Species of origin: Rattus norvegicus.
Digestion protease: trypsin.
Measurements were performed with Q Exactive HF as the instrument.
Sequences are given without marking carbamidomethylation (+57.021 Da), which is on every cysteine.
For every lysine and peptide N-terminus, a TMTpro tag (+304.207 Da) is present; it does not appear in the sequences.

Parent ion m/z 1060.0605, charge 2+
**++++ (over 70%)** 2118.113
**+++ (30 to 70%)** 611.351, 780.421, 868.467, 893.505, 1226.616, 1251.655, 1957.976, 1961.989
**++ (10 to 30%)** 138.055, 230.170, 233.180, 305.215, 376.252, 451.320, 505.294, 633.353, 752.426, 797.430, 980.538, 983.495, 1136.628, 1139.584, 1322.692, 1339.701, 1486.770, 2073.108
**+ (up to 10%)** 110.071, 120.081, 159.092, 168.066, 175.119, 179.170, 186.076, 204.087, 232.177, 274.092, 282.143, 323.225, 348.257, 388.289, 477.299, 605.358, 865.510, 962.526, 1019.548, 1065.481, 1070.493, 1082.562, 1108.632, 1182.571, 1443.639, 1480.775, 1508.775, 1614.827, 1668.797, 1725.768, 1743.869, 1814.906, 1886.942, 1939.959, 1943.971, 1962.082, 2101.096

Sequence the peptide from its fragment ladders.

Precursor m/z 1060.0605, charge 2+, neutral mass 2118.106 Da.

We read the y series from the C-terminus, starting from water plus a proton (19.018):
y1 451.320: +432.302 = K(+304.21)
y2 611.351: +160.031 = C(+57.02)
y3 797.430: +186.079 = W
y4 868.467: +71.037 = A
y5 983.495: +115.028 = D
y6 1082.562: +99.067 = V
y7 1139.584: +57.022 = G
y8 1226.616: +87.032 = S
y9 1339.701: +113.085 = L/I
y10 1486.770: +147.069 = F
y11 1614.827: +128.057 = Q
y12 1743.869: +129.042 = E
From the end of the y ladder to the whole peptide (MH+): 375.24 = A with the terminal +304.21

b series, read from the N-terminus, beginning at a proton (1.007):
b1 376.252: +375.245 = A with the terminal +304.21
b2 505.294: +129.042 = E
b3 633.353: +128.059 = Q
b4 780.421: +147.068 = F
b5 893.505: +113.084 = L/I
b6 980.538: +87.033 = S
b? 1136.628: +156.090 = maybe R, or G + V; order not shown
b? 1251.655: +115.027 = D
b? 1322.692: +71.037 = A
b? 1508.775: +186.083 = W
b? 1668.797: +160.022 = C(+57.02)
Delta mass, final b ion to full peptide (MH+ minus water): 432.31 = K(+304.21)

Answer: the peptide is AEQFLSGVDAWCK, with calculated mass 2118.107 Da. The ladders do not distinguish L from I.

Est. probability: 99%
Annotated peaks: 780.421 is b4; 868.467 is y4; 1251.655 is b9; 893.505 is b5; 611.351 is y2; 1226.616 is y8; 633.353 is b3; 451.320 is y1; 983.495 is y5; 797.430 is y3; 1139.584 is y7; 1322.692 is b10; 376.252 is b1; 505.294 is b2; 1136.628 is b8; 1339.701 is y9; 305.215 is intact tag; 980.538 is b6; 752.426 is a4; 1486.770 is y10; 348.257 is a1; 1508.775 is b11; 865.510 is a5; 1082.562 is y6; 605.358 is a3; 1743.869 is y12; 1019.548 is b7-H2O; 1108.632 is a8; 1614.827 is y11; 1480.775 is a11; 1668.797 is b12; 962.526 is b6-H2O; 159.092 is immonium W; 477.299 is a2; 120.081 is immonium F